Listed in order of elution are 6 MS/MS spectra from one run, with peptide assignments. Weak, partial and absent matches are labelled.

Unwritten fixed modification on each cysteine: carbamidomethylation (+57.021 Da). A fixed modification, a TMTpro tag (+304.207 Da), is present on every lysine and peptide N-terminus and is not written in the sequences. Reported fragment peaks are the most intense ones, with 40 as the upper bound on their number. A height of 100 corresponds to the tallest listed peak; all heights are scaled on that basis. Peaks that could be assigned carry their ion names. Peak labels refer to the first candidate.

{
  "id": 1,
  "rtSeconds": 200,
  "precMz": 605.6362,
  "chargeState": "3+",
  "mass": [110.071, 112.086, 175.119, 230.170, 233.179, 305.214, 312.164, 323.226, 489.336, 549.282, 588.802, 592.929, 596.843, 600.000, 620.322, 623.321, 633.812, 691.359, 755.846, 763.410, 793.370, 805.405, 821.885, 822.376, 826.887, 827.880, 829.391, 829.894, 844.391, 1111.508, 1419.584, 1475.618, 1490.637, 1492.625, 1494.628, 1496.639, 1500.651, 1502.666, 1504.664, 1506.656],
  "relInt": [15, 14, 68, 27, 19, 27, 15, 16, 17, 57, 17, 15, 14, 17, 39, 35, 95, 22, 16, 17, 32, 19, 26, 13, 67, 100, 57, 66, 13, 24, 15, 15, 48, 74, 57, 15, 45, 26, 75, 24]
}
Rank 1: unassigned

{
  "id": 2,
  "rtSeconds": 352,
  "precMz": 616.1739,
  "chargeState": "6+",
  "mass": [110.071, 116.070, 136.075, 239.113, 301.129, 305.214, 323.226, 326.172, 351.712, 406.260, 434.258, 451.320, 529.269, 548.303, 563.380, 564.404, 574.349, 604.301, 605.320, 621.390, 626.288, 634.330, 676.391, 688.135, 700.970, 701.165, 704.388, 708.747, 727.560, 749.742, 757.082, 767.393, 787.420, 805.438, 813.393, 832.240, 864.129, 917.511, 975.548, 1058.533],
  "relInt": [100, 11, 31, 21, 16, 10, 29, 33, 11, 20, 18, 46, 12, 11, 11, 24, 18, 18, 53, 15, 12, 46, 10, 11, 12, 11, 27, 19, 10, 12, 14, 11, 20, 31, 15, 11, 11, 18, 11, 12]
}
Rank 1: unassigned

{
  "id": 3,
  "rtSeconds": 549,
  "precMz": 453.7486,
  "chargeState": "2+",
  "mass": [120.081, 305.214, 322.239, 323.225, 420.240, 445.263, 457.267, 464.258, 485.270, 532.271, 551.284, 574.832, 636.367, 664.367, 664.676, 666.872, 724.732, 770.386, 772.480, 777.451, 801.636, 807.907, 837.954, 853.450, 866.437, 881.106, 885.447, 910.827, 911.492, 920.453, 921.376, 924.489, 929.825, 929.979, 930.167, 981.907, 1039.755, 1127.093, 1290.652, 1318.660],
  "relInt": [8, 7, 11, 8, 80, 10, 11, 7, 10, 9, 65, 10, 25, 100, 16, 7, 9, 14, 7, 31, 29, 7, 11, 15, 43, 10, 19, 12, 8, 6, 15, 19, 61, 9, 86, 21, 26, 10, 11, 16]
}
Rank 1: no reliable match

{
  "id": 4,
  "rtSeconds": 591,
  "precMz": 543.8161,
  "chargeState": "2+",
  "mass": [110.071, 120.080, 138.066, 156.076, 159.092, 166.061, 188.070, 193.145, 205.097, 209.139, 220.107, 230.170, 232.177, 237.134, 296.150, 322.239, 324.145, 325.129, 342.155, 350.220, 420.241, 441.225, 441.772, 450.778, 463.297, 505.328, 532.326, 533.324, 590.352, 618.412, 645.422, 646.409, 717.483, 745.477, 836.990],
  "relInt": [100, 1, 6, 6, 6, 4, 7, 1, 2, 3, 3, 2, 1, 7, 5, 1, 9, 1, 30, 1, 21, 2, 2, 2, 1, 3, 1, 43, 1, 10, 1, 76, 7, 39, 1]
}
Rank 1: no peptide assigned

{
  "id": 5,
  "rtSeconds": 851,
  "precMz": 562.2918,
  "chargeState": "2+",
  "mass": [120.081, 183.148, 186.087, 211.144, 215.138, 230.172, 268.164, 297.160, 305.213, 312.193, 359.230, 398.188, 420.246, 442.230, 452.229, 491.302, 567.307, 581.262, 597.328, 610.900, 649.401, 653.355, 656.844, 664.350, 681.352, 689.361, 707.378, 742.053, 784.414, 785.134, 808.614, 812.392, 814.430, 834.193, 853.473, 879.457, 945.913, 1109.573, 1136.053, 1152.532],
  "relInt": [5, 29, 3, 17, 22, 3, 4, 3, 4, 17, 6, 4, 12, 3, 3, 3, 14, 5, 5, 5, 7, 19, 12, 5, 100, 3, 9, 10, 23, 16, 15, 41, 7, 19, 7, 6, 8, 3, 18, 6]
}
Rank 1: not identified

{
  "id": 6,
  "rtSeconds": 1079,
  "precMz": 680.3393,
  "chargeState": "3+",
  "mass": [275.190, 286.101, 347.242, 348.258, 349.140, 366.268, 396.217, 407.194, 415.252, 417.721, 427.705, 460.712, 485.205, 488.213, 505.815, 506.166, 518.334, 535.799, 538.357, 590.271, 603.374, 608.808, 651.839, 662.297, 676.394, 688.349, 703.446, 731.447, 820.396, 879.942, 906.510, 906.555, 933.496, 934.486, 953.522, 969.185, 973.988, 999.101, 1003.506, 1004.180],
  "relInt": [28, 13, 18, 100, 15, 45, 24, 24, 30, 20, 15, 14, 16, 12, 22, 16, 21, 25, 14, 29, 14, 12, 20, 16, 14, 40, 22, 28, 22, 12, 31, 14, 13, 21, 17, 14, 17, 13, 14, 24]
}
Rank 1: not identified

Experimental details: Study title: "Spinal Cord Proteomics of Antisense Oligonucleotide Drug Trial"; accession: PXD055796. The origin of the sample is Homo sapiens. The sample: run type: fraction series; material: spinal cord tissue; extract: high-pH reversed-phase peptide fraction; fraction: 87. Proteins were digested with trypsin. Fragmentation: HCD; instrument: Orbitrap Astral.